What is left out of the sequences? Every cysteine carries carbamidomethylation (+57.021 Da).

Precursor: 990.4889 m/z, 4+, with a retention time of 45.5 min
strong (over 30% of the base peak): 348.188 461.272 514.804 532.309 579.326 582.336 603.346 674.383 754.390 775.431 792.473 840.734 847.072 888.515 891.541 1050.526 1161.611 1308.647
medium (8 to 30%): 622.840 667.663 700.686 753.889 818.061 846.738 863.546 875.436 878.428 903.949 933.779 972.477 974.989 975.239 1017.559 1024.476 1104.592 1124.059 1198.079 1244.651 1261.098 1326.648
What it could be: {"RPNTIPLVHESFDWNHGVFM[Oxidation]GSIM[Oxidation]GSEITAAAISNK": 0.99}
Elemental formula: C174H268N48O54S2
Mass error: +3.1 ppm
Matched intensity: 85%
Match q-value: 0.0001
Organism: Acetivibrio thermocellus
Peak labels: 348.19 = y3 +SNK, 461.27 = y4 +I, 532.31 = y5 +A, 603.35 = y6 +A, 674.38 = y7 +A, 775.43 = y8 +T, 888.52 = y9 +I, 1017.56 = y10 +E, 1104.59 = y11 +S, 1161.61 = y12 +G, 1308.65 = y13 +M[Oxidation], 582.34 = b5, 792.47 = b7 +PL, 891.54 = b8 +V, 514.80 = b9++ +H, 579.33 = b10++ +E, 622.84 = b11++ +S, 753.89 = b13++ +FD, 903.95 = b15++ +WN, 972.48 = b16++ +H, 667.66 = b17+++ +G, 1050.53 = b18++ +V, 700.69 = b18+++, 1124.06 = b19++ +F, 846.74 = b22+++ +M[Oxidation]GS, 1024.48 = b27+++, 1244.65 = y13-CH4SO, 1261.10 = b22-NH3++, 863.55 = a8, 754.39 = b13++ isotope, 847.07 = b22+++ isotope

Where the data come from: The proteins had been digested by trypsin. Precursors were fragmented using HCD; instrument: Q Exactive.